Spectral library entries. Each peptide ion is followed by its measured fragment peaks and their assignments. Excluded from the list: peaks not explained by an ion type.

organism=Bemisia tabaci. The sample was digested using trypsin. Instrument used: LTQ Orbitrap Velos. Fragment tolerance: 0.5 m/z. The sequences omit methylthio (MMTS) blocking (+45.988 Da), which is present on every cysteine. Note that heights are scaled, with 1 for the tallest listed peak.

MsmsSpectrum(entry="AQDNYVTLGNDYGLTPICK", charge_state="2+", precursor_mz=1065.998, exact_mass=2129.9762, msms=[(506.26, 0.320, "y(4)"), (507.22, 0.064, "y(4) 13C"), (575.22, 0.040, "b(5)-NH3"), (592.36, 0.064, "b(5)"), (607.27, 0.203, "y(5)"), (608.35, 0.048, "y(5) 13C"), (674.28, 0.085, "b(6)-NH3"), (691.34, 0.100, "b(6)"), (775.33, 0.046, "b(7)-NH3"), (777.41, 0.124, "y(7)"), (778.38, 0.063, "y(7) 13C"), (792.24, 0.035, "b(7)"), (887.36, 0.113, "b(8)-H2O"), (888.33, 0.149, "b(8)-NH3"), (889.47, 0.043, "b(8)-NH3 13C"), (905.39, 0.118, "b(8)"), (906.43, 0.033, "b(8) 13C"), (940.37, 0.108, "y(8)"), (941.39, 0.054, "y(8) 13C"), (944.30, 0.031, "b(9)-H2O"), (1055.35, 0.091, "y(9)"), (1056.38, 0.050, "y(9) 13C"), (1169.27, 0.111, "y(10)"), (1170.41, 0.065, "y(10) 13C"), (1191.47, 0.068, "b(11)"), (1192.37, 0.040, "b(11) 13C"), (1209.40, 0.037, "y(11)-NH3"), (1226.41, 1.000, "y(11)"), (1227.42, 0.622, "y(11) 13C"), (1337.43, 0.047, "b(12)-NH3"), (1339.50, 0.260, "y(12)"), (1340.48, 0.159, "y(12) 13C"), (1354.27, 0.041, "b(12)"), (1423.48, 0.037, "y(13)-NH3"), (1440.52, 0.542, "y(13)"), (1441.51, 0.385, "y(13) 13C"), (1507.57, 0.036, "b(14)-NH3"), (1508.53, 0.037, "b(14)-NH3 13C"), (1524.53, 0.081, "b(14)"), (1525.52, 0.076, "b(14) 13C"), (1539.59, 0.170, "y(14)"), (1540.53, 0.141, "y(14) 13C"), (1607.57, 0.105, "b(15)-H2O"), (1608.55, 0.123, "b(15)-NH3"), (1609.54, 0.079, "b(15)-NH3 13C"), (1625.51, 0.211, "b(15)"), (1626.50, 0.162, "b(15) 13C"), (1835.67, 0.051, "b(17)")])
Confidence in the match: 99%

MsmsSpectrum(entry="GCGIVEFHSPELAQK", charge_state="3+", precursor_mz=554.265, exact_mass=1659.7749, msms=[(207.00, 0.021, "b(2)"), (264.16, 0.021, "b(3)"), (349.39, 0.115, "a(4)"), (476.28, 0.037, "b(5)"), (535.48, 0.023, "y(14)+++"), (537.27, 0.026, "b(10)++"), (584.42, 0.036, "y(10)-H2O++"), (593.42, 0.169, "y(10)++"), (633.97, 0.035, "y(11)-H2O++"), (643.02, 1.000, "y(11)++"), (699.53, 0.076, "y(12)++"), (728.04, 0.640, "y(13)++")])
Confidence in the match: 99%

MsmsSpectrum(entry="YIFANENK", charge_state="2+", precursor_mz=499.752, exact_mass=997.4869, msms=[(249.26, 0.308, "a(2)"), (277.32, 0.215, "b(2)"), (424.39, 0.039, "b(3)"), (467.32, 0.022, "a(4)"), (575.20, 0.090, "y(5)"), (576.18, 0.013, "y(5) 13C"), (722.31, 1.000, "y(6)"), (723.28, 0.206, "y(6) 13C")])
Confidence in the match: 95%